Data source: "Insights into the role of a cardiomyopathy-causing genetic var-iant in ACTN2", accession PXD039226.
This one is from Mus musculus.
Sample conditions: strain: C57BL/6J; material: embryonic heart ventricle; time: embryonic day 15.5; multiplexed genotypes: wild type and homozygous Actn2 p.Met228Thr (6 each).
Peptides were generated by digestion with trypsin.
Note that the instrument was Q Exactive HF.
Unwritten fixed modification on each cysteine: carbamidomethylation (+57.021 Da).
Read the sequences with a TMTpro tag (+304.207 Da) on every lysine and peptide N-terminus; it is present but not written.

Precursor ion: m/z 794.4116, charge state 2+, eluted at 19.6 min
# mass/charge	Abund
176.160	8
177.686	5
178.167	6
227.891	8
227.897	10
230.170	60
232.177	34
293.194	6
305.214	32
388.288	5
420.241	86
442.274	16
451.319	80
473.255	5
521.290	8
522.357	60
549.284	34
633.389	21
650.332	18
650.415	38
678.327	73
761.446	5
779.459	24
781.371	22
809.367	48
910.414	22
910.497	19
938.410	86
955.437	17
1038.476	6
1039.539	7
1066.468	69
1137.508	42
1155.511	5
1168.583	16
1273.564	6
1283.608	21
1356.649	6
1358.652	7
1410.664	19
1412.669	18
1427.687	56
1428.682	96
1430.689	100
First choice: DEEMEQAK
Reliability: 99%
Competing matches: none close
Chemical formula: C54[13C]14H112N12[15N]4O24S
Theoretical neutral mass: 1586.8107 Da
Error: -1.3 ppm
Share of listed intensity explained: 61%
Bonds covered: 7 of 7
Order not fixed by the main ion series: none
Ion assignments:
  420.241 b1
  938.410 b5
  451.319 y1
  678.327 b3
  1066.468 b6
  522.357 y2
  809.367 b4
  1137.508 b7
  650.415 y3
  549.284 b2
  305.214 whole tag
  779.459 y4
  781.371 a4
  910.414 a5
  633.389 y3-NH3
  910.497 y5
  650.332 a3
  1168.583 y7
  521.290 a2
  1039.539 y6
  1038.476 a6
  761.446 y4-H2O